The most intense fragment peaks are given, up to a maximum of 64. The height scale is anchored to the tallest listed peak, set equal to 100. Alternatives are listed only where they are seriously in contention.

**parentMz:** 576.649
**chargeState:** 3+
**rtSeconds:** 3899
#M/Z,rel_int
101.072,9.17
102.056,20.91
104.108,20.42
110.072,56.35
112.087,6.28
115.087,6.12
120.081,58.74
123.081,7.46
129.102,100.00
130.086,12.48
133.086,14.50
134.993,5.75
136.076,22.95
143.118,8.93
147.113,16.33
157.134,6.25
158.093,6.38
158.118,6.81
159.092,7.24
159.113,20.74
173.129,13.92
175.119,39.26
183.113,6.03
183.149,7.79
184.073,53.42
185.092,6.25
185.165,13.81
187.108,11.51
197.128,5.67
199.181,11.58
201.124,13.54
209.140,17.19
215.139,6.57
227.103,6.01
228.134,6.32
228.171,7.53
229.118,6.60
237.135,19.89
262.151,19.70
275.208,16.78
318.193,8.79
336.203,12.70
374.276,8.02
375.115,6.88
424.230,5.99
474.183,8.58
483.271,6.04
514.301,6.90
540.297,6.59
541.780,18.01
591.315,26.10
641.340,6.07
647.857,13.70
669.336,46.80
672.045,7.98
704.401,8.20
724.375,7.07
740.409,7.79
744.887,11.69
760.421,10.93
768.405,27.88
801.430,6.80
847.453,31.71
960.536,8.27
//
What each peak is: [(147.113, "y1"), (275.208, "y2"), (374.276, "y3"), (760.421, "y7"), (847.453, "y8"), (424.230, "y8^2"), (960.536, "y9"), (237.135, "b2"), (336.203, "b3"), (483.271, "b4"), (540.297, "b5"), (669.336, "b6"), (768.405, "b7"), (129.102, "y1-18"), (130.086, "y1-17"), (318.193, "b3-18"), (209.140, "a2"), (641.340, "a6"), (740.409, "a7"), (375.115, "internal-SGDD"), (102.056, "E immonium"), (110.072, "H immonium"), (120.081, "F immonium")]
Proposed sequence: HVVFGEVISGDDVVKK
Estimated probability: 99%
Next best: -
Modified residues: none
Elemental formula: C78H126N20O24
Theoretical neutral mass: 1726.9254 Da
Matched intensity: 51%
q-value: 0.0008
Precursor neutral mass: 1726.925 Da

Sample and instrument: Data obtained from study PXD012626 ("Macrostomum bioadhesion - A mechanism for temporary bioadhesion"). Species sampled: Macrostomum lignano. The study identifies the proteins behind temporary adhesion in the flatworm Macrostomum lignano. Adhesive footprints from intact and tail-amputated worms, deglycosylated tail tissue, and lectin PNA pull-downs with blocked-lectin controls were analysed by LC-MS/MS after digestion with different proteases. Sample details: strain: DV1. Digestion protease: trypsin. MS/MS on Q Exactive, fragmentation by HCD.